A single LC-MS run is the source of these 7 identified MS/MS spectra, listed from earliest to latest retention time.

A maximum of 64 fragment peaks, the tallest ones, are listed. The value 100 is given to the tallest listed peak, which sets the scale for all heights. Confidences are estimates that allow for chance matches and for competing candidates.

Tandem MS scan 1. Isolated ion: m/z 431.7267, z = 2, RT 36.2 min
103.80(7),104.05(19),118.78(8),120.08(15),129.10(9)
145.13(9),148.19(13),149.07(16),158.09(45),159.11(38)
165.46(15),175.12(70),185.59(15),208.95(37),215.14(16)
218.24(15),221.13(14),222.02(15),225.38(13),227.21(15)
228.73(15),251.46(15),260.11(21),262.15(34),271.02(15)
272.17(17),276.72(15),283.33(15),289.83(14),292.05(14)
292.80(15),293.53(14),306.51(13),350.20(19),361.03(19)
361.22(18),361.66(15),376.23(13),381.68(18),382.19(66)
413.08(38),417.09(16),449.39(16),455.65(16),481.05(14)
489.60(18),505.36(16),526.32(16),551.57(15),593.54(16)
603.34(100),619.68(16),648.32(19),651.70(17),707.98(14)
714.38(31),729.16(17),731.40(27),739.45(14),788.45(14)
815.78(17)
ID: MQELVSR
Confidence: secure
Annotation:
- 104.05: immonium M
- 158.09: y1-NH3
- 175.12: y1
- 260.11: b2
- 262.15: y2
- 361.22: y3
- 603.34: y5
- 714.38: y6-NH3
- 731.40: y6

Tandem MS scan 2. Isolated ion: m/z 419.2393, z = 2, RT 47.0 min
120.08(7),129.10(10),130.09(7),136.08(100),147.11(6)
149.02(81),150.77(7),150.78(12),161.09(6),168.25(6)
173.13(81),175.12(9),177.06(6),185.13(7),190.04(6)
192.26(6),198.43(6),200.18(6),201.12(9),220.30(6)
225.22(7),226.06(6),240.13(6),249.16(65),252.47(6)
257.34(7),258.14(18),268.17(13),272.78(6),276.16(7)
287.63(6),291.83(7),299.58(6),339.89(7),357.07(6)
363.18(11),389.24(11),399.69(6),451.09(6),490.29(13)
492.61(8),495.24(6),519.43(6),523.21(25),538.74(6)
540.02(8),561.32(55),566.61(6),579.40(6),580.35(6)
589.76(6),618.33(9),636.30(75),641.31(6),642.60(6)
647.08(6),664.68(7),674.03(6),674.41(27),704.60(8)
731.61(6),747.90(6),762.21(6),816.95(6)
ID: YLATLEK
Confidence: secure
Annotation:
- 129.10: y1-H2O
- 130.09: y1-NH3
- 136.08: immonium Y
- 147.11: y1
- 249.16: a2
- 258.14: y2-H2O
- 276.16: y2
- 389.24: y3
- 490.29: y4
- 561.32: y5
- 674.41: y6

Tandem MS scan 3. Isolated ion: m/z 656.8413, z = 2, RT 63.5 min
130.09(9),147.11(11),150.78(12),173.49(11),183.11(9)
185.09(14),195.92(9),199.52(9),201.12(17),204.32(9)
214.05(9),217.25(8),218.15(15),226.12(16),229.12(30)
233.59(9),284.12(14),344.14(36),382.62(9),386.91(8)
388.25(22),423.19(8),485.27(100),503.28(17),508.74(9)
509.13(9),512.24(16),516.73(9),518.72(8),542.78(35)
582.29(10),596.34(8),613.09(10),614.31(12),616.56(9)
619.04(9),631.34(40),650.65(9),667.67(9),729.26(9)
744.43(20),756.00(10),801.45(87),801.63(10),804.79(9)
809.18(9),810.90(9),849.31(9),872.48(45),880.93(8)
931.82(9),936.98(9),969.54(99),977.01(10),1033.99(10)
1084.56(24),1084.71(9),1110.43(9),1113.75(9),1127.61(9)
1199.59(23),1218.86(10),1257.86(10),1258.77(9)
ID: IDDPAGLQDGLAK
Confidence: secure
Annotation:
- 130.09: y1-NH3
- 147.11: y1
- 201.12: a2
- 218.15: y2
- 226.12: int PAG
- 229.12: b2
- 284.12: int DPA
- 344.14: b3
- 388.25: y4
- 423.19: b4-H2O
- 485.27: y10++
- 503.28: y5
- 512.24: b5
- 542.78: y11++
- 582.29: int PAGLQD
- 614.31: y6-NH3
- 631.34: y6
- 744.43: y7
- 801.45: y8
- 872.48: y9
- 969.54: y10
- 1084.56: y11
- 1199.59: y12

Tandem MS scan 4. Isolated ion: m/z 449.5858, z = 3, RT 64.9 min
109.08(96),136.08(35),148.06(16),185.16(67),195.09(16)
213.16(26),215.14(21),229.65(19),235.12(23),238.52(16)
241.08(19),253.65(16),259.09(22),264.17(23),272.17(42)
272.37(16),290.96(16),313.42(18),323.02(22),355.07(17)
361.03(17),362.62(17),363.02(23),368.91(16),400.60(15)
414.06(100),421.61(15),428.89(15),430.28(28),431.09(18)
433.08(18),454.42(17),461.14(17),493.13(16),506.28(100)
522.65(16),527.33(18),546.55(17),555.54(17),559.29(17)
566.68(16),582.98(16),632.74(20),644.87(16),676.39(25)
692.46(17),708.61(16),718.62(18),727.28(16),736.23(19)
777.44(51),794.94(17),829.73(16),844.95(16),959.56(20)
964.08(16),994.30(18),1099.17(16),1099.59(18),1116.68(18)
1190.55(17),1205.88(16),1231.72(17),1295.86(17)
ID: VLEEVTGIPHPR
Confidence: probable
Annotation:
- 185.16: a2
- 213.16: b2
- 253.65: y4++
- 272.17: y2
- 506.28: y4
- 676.39: y6
- 777.44: y7

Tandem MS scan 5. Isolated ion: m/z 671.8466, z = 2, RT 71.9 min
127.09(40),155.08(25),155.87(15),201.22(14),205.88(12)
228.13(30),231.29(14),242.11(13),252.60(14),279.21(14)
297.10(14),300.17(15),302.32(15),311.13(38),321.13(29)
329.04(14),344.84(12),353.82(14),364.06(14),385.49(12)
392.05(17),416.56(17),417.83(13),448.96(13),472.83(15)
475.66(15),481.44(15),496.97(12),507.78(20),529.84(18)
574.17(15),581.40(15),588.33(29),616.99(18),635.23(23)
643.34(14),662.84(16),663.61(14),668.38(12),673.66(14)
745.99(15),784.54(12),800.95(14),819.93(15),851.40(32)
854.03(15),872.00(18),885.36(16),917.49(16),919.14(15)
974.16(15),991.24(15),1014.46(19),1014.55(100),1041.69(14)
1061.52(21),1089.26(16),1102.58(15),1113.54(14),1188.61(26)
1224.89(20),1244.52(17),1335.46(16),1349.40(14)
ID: GPSSPDTLLADAAK
Confidence: probable
Annotation:
- 127.09: a2
- 155.08: b2
- 242.11: b3
- 311.13: b4-H2O
- 507.78: y10++
- 588.33: y6
- 643.34: y13++
- 662.84: precursor-H2O++
- 917.49: y9
- 1014.55: y10
- 1188.61: y12

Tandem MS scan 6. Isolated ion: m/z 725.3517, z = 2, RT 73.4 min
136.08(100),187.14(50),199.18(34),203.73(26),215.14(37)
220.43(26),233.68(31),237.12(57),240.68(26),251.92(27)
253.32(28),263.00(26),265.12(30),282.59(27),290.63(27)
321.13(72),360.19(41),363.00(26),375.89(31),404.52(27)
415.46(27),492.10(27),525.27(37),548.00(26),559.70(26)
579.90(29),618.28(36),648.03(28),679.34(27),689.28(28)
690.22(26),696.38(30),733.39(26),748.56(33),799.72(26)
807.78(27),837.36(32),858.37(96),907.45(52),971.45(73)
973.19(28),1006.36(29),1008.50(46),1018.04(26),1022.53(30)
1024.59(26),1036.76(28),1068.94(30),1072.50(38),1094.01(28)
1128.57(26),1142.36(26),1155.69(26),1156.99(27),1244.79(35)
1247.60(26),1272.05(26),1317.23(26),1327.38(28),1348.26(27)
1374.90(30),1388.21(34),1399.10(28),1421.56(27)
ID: LTYTLDAM(ox)SGSFK
Confidence: probable
Annotation:
- 136.08: immonium Y
- 187.14: a2
- 215.14: b2
- 360.19: b3-H2O
- 525.27: y5
- 618.28: y11++
- 679.34: y7-CH4SO
- 858.37: y8
- 907.45: y9-CH4SO
- 971.45: y9
- 1008.50: y10-CH4SO
- 1072.50: y10

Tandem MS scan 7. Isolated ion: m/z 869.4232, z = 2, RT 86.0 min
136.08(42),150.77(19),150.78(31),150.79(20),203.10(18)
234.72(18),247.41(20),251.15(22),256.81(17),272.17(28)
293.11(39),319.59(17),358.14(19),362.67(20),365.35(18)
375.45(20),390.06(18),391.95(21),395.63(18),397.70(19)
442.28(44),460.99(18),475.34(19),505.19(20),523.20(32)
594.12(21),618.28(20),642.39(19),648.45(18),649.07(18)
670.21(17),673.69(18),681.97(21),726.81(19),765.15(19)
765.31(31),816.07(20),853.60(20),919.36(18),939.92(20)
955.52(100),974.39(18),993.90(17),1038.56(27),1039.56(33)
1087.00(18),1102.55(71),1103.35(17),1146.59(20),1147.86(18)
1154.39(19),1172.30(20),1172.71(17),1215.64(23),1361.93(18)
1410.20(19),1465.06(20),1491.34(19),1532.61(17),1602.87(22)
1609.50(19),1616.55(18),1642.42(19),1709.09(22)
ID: ETYEIM(ox)SPESIGLPR
Confidence: probable
Annotation:
- 136.08: immonium Y
- 203.10: a2
- 272.17: y2
- 442.28: y4
- 505.19: b4-H2O
- 523.20: b4
- 618.28: b5-H2O
- 642.39: y6
- 765.31: b6-H2O
- 955.52: y9
- 1038.56: y10-CH4SO
- 1039.56: y10-CH4SO isotope
- 1102.55: y10
- 1215.64: y11

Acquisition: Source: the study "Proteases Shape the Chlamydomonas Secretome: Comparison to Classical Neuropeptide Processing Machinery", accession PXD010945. Sample: Chlamydomonas reinhardtii. The sample: material: soluble secretome of mating gametes; extract: SDS-PAGE gel slice, tryptic digest. Protease for the digest: trypsin. Which instrument? Orbitrap Fusion.